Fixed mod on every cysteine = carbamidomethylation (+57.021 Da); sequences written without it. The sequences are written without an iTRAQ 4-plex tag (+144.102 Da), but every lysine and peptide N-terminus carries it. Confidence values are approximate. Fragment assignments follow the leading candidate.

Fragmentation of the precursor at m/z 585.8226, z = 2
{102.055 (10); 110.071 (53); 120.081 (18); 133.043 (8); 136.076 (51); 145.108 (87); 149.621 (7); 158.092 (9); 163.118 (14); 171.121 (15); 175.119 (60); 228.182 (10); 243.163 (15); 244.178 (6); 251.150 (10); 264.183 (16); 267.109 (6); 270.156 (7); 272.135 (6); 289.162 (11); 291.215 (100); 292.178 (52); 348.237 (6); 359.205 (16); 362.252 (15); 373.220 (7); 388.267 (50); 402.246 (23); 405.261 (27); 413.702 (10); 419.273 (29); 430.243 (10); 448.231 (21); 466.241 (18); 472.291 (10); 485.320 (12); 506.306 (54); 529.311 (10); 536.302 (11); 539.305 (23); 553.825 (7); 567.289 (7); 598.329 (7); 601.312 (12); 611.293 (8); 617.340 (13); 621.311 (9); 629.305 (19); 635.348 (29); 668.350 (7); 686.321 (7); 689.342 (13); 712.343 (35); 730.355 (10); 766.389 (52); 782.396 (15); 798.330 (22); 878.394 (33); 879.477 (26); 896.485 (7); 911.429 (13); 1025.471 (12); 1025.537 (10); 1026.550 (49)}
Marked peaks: 291.215 [y1 +K], 362.252 [y2 +A], 419.273 [y3 +G], 506.306 [y4 +S], 635.348 [y5 +E], 766.389 [y6 +M], 879.477 [y7 +I], 292.178 [b1 +F], 405.261 [b2 +I], 536.302 [b3 +M], 402.246 [y3-NH3], 617.340 [y5-H2O], 264.183 [a1], 102.055 [immonium E], 120.081 [immonium F], 145.108 [whole tag]
Best match: FIMESGAK, probability 0.99
Modifications: only the fixed ones | Theoretical neutral mass: 1169.6358 Da | Explained intensity: 42% | Taxon: Mus musculus | Observed mass: 1169.631 Da

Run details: Derived from Mus musculus. Recorded for this sample: material: sperm; itraq mix: Cmtm4 knockout and wild type. Digestion of the proteins employed trypsin. Instrument of acquisition: Q Exactive.